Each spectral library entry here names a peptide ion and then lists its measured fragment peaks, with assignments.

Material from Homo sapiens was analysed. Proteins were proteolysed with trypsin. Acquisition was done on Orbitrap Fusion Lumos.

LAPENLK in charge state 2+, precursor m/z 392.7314
101.071,86
102.055,106 "immonium E"
110.072,539
112.087,93
114.092,62
115.087,78
120.081,350
127.087,94
129.103,595 "y(1)-H2O"
130.087,192 "y(1)-NH3"
133.043,185
136.076,368
141.103,89
143.118,164
147.114,369 "y(1)"
149.024,256
155.082,94
156.077,137
157.110,62
157.134,966 "a(2)"
158.093,165
159.077,134
159.099,70
159.113,999
175.120,648
183.114,88
185.129,310 "b(2)"
187.108,154
199.108,116
200.141,86
201.124,384
221.129,524
227.103,235
244.131,105
260.196,105 "y(2)"
300.672,848 "y(5)++"
304.163,63
307.177,76
341.147,690 "int(PEN)"
357.213,104 "y(3)-NH3"
362.147,85
374.190,64
374.240,201 "y(3)"
383.744,76
426.239,176
436.232,198
454.230,180 "int(PENL)"
467.226,85
472.246,66
485.271,73 "y(4)-H2O"
503.284,268 "y(4)"
516.294,130
528.322,73
533.306,143
534.309,421
535.313,523
580.235,66
596.265,214
597.266,631
600.338,739 "y(5)"
610.404,68
613.354,70
671.373,124 "y(6)"
682.377,96
Estimated probability: 0.99